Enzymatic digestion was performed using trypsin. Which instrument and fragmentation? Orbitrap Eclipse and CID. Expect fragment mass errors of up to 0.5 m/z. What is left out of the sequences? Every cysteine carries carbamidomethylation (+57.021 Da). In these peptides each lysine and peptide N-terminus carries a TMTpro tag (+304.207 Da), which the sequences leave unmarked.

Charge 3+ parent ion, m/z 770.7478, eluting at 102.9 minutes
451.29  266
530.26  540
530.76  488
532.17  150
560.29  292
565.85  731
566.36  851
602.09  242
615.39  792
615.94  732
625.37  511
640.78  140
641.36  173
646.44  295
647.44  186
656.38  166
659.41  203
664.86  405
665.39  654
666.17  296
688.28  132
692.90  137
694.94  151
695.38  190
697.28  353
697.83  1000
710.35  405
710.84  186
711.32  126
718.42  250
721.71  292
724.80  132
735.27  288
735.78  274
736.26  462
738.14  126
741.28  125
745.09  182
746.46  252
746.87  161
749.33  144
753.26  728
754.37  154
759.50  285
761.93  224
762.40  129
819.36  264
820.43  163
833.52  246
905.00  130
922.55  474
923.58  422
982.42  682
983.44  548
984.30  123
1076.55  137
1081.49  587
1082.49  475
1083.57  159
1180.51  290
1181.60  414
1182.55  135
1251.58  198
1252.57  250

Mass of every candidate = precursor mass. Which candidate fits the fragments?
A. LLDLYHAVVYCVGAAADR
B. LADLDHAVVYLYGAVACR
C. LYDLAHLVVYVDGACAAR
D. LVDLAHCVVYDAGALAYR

A - LLDLYHAVVYCVGAAADR.

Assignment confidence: 99%
Fragment assignments:
mz,ion
560.29,y6
659.41,y7
819.36,y8
982.42,y9
1081.49,y10
1180.51,y11
1251.58,y12
694.94,y13²⁺
646.44,b3
759.50,b4
922.55,b5
530.26,b6²⁺
565.85,b7²⁺
615.39,b8²⁺
665.39,b9²⁺
746.46,b10²⁺
641.36,y7-H2O
820.43,y8 iso1
1082.49,y10 iso1